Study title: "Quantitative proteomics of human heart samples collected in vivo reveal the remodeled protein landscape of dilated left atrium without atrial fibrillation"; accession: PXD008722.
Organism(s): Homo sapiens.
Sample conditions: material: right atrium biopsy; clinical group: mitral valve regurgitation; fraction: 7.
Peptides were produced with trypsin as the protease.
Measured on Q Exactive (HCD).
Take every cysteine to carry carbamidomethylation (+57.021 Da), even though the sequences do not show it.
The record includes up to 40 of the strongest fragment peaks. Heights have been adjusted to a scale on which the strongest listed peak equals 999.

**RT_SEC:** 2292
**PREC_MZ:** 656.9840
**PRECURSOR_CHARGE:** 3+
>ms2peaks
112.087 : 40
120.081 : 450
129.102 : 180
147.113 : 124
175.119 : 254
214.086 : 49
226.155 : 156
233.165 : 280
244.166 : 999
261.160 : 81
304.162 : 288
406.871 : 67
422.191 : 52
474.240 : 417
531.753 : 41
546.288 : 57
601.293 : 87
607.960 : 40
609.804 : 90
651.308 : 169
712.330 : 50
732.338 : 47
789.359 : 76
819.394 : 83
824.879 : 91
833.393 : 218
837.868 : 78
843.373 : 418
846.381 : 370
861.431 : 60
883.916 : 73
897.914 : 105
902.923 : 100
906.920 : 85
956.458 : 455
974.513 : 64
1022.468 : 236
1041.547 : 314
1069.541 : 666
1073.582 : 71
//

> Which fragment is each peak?
112.087 -> R-NH3 immonium; 120.081 -> F immonium; 175.119 -> y(1); 233.165 -> a(2); 261.160 -> b(2); 304.162 -> y(2); 474.240 -> y(7)^2; 531.753 -> y(8)^2; 546.288 -> y(4); 601.293 -> y(9)-NH3^2; 607.960 -> y(14)^3; 609.804 -> y(9)^2; 651.308 -> precursor-NH3^3; 712.330 -> b(11)^2; 732.338 -> y(11)-NH3^2; 789.359 -> y(12)-NH3^2; 824.879 -> b(13)-NH3^2; 833.393 -> b(13)^2; 846.381 -> y(13)-NH3^2; 897.914 -> b(14)^2; 902.923 -> y(14)-NH3^2; 1022.468 -> b(8)

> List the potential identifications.
FLNNFDRDMNRLEER
Probability correct: 99%
Runners-up: -